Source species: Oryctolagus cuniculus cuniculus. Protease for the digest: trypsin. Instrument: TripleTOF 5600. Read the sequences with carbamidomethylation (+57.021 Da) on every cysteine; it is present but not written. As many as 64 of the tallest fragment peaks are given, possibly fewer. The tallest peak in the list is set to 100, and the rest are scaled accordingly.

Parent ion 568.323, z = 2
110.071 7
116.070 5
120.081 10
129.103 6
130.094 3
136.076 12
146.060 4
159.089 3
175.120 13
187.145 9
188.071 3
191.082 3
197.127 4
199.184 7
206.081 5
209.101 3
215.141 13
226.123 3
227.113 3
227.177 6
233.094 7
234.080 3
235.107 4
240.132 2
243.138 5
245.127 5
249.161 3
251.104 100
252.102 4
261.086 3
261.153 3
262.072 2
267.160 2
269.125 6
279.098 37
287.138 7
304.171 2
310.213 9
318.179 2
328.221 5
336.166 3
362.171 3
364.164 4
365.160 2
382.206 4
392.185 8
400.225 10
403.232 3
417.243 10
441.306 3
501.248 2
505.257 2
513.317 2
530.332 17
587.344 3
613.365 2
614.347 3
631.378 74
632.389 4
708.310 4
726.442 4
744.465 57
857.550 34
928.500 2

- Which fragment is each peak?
  * 175.120 = y1
* 417.243 = y3
* 530.332 = y4
* 631.378 = y5
* 744.465 = y6
* 857.550 = y7
* 279.098 = b2
* 392.185 = b3
* 287.138 = y2-NH3
* 400.225 = y3-NH3
* 613.365 = y5-H2O
* 614.347 = y5-NH3
* 726.442 = y6-H2O
* 261.086 = b2-H2O
* 251.104 = a2
* 187.145 = int IT-CO
* 197.127 = int IT-H2O
* 215.141 = int IT
* 227.177 = int LI
* 441.306 = int LITL
* 136.076 = imm Y

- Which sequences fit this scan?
  DYLITLLER, 0.99

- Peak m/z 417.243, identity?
  m/z 417.243 represents y3, namely the last 3 residues (LER), charge 1+.

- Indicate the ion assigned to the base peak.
  m/z 251.104 is identified as a2, representing the first 2 residues (DY), charge 1+, minus CO.